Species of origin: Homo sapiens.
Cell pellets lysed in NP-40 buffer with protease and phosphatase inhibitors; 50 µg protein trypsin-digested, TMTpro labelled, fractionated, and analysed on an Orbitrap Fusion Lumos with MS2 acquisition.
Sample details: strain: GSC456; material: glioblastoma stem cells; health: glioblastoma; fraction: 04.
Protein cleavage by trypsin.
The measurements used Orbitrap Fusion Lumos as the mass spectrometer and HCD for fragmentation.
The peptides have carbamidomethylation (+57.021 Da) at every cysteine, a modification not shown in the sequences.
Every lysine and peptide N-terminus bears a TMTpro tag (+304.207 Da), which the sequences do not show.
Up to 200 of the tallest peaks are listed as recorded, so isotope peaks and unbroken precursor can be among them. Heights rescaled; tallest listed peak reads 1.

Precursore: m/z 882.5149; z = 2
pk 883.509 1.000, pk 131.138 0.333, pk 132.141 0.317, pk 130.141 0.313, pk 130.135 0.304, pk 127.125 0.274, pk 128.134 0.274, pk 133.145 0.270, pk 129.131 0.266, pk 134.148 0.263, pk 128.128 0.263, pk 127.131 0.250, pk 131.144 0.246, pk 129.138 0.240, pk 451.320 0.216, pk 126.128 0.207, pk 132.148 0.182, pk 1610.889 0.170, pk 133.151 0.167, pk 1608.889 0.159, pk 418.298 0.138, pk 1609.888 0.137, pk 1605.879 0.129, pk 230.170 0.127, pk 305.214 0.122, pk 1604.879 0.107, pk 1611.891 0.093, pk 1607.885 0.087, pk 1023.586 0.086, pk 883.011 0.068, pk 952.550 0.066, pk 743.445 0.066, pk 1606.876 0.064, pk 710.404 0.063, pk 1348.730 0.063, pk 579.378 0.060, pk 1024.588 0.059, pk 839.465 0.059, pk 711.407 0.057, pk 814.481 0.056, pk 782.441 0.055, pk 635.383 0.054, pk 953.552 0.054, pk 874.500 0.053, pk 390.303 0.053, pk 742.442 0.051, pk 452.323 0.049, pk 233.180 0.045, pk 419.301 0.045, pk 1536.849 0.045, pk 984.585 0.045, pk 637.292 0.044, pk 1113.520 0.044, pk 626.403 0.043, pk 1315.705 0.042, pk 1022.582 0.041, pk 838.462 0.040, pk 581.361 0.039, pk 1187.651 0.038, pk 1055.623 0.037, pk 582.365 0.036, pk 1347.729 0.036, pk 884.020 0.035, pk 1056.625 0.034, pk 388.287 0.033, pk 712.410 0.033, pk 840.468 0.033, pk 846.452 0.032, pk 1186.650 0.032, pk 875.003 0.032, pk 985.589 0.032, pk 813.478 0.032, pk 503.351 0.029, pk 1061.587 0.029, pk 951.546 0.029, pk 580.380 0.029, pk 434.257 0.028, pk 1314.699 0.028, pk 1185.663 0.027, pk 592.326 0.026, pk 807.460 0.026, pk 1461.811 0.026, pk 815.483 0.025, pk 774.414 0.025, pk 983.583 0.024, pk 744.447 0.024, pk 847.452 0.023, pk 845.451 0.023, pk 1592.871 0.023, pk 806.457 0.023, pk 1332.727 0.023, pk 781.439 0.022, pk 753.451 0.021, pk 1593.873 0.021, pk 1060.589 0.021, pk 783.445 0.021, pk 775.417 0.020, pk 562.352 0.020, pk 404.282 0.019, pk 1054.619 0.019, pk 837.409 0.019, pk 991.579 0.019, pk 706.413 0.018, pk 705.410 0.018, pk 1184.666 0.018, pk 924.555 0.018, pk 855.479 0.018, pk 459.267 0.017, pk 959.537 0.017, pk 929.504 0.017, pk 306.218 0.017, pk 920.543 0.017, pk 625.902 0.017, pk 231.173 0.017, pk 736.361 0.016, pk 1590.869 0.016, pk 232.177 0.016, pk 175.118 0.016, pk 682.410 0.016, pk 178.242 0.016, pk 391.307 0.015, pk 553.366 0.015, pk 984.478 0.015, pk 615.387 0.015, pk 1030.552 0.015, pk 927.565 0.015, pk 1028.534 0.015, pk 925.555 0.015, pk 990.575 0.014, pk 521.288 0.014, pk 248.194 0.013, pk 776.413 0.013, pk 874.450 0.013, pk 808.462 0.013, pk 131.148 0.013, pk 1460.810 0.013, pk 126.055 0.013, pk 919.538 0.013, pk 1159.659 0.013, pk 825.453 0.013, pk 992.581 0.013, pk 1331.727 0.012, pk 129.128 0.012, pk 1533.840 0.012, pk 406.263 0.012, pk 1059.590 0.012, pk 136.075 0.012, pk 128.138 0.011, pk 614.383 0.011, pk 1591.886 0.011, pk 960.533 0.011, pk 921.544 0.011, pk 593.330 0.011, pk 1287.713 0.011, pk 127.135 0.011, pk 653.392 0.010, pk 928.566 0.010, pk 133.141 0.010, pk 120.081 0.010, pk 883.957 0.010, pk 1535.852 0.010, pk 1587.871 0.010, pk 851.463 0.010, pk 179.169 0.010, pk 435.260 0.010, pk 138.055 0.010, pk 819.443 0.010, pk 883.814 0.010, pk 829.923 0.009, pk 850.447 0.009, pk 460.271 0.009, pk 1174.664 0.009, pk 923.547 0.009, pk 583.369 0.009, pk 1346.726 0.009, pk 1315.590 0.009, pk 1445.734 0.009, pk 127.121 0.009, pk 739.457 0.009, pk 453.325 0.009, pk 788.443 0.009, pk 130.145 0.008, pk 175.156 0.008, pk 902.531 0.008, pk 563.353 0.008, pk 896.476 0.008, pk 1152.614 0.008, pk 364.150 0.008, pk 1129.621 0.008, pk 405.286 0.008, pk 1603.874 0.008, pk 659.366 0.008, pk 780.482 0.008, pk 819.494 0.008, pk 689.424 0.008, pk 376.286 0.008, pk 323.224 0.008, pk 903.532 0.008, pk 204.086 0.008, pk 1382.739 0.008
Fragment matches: 451.32 -> y1 +K | 579.38 -> y2 +Q | 742.44 -> y3 +Y | 813.48 -> y4 +A | 983.58 -> y6 +GL | 1054.62 -> y7 +A | 1346.73 -> y9 +YE | 418.30 -> b1 +L | 581.36 -> b2 +Y | 710.40 -> b3 +E | 781.44 -> b4 +A | 838.46 -> b5 +G | 951.55 -> b6 +L | 1022.58 -> b7 +A | 562.35 -> y2-NH3 | 390.30 -> a1 | 553.37 -> a2 | 682.41 -> a3 | 753.45 -> a4 | 923.55 -> a6 | 364.15 -> internal YEA | 136.08 -> immonium Y | 305.21 -> intact tag | 126.13 -> reporter | 127.12 -> reporter | 127.13 -> reporter | 127.13 -> reporter | 127.14 -> reporter | 128.13 -> reporter | 128.13 -> reporter | 128.14 -> reporter | 129.13 -> reporter | 129.13 -> reporter | 129.14 -> reporter | 130.14 -> reporter | 130.14 -> reporter | 130.15 -> reporter | 131.14 -> reporter | 131.14 -> reporter | 131.15 -> reporter | 132.14 -> reporter | 132.15 -> reporter | 133.14 -> reporter | 133.15 -> reporter | 133.15 -> reporter | 134.15 -> reporter | 306.22 -> intact tag iso1 | 391.31 -> a1 iso1 | 419.30 -> b1 iso1 | 452.32 -> y1 iso1 | 453.33 -> y1 iso2 | 563.35 -> y2-NH3 iso1 | 580.38 -> y2 iso1 | 711.41 -> b3 iso1 | 712.41 -> b3 iso2
Best hit: LYEAGLAYQK 99%
Chemical formula: C70[13C]14H132N14[15N]4O22; Monoisotopic mass: 1763.0115 Da; Precursor error: +2.1 ppm; Share of listed intensity explained: 52%; Backbone bonds with an ion: 9 of 9; Protein's organism: Homo sapiens